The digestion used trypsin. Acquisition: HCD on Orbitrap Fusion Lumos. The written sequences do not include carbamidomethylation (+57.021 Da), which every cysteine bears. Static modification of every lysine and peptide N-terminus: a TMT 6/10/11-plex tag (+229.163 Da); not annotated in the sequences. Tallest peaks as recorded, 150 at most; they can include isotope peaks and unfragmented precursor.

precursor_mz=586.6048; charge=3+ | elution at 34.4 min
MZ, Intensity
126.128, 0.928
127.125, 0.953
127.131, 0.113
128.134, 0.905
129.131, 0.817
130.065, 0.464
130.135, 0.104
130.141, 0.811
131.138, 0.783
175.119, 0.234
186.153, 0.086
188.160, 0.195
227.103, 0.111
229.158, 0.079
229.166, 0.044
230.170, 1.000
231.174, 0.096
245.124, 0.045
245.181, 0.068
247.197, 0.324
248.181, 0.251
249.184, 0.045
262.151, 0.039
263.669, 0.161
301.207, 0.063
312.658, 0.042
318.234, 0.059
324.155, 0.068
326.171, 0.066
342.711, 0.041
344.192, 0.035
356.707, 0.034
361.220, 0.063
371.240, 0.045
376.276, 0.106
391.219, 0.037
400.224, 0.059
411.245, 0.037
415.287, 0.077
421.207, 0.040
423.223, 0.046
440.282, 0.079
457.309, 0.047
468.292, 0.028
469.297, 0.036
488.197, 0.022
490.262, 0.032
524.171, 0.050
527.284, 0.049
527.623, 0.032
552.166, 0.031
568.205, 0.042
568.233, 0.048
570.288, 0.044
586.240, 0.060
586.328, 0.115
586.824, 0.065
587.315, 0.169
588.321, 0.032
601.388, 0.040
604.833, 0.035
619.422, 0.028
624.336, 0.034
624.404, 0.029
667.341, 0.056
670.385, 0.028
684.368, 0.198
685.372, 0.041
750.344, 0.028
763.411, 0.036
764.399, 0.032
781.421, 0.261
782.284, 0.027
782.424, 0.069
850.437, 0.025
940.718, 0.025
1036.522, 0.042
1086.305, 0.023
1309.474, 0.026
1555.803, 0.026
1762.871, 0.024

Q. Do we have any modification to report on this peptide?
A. Yes; phosphorylation on S3 and phosphorylation on S5.

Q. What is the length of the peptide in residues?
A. Number of residues: 12.

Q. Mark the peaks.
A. 175.119 is y1; 262.151 is y2; 361.220 is y3; 490.262 is y4; 684.368 is y6; 781.421 is y7; 301.207 is b1; 457.309 is b2; 229.158 is b2(2+); 312.658 is b3(2+); 245.124 is y2-17; 344.192 is y3-17; 570.288 is y5-17; 667.341 is y6-17; 763.411 is y7-18; 764.399 is y7-17; 850.437 is y8-98; 1036.522 is y9-98; 440.282 is b2-17; 263.669 is b3-98(2+); 356.707 is b4-98(2+); 324.155 is internal-PPE; 326.171 is internal-PEV; 421.207 is internal-PPPE; 423.223 is internal-PPEV; 230.170 is cleaved tag; 126.128 is tag reporter; 127.125 is tag reporter; 127.131 is tag reporter; 128.134 is tag reporter; 129.131 is tag reporter; 130.135 is tag reporter; 130.141 is tag reporter; 131.138 is tag reporter; 231.174 is cleaved tag M+1; 685.372 is y6 M+1; 782.424 is y7 M+1

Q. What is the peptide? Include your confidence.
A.
1. ARS[Phospho]WS[Phospho]PPPEVSR: 99%

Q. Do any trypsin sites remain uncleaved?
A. Cleavage was missed after R2, for a total of 1.

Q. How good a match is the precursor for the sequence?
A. m/z calculated: 586.6040. Resulting error: +1.4 ppm.

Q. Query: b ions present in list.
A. b1, b2 and b3.